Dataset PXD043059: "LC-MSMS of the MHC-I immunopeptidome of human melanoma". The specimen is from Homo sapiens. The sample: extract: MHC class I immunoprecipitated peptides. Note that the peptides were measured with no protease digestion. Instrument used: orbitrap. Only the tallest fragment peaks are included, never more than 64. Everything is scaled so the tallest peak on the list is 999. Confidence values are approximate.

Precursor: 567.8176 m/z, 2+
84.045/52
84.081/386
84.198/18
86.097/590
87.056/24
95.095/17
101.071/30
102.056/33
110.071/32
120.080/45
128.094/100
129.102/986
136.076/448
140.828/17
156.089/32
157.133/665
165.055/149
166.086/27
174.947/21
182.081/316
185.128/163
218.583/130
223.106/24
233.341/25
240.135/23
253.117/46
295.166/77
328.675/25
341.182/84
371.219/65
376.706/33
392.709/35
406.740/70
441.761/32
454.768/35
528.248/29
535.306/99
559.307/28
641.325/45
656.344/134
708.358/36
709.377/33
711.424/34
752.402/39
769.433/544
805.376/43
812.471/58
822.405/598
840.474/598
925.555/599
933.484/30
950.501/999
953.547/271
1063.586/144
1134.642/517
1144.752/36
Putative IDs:
1. ALKNRQELY (prob. 0.99)
Modified residues: none
Theoretical neutral mass: 1133.6193 Da
Precursor neutral mass: 1133.621 Da
Fragment ions: 84.045 [imm. E-H2O], 84.081 [imm. K-NH3], 86.097 [imm. L/I], 87.056 [imm. N], 101.071 [imm. Q], 102.056 [imm. E], 136.076 [imm. Y], 157.133 [a(2)], 182.081 [y(1)], 185.128 [b(2)], 295.166 [y(2)], 528.248 [internal-NRQE], 559.307 [p-NH3²⁺], 708.358 [y(5)], 711.424 [b(6)], 805.376 [y(6)-NH3], 812.471 [a(7)], 822.405 [y(6)], 840.474 [b(7)], 925.555 [a(8)], 933.484 [y(7)-NH3], 950.501 [y(7)], 953.547 [b(8)], 1063.586 [y(8)]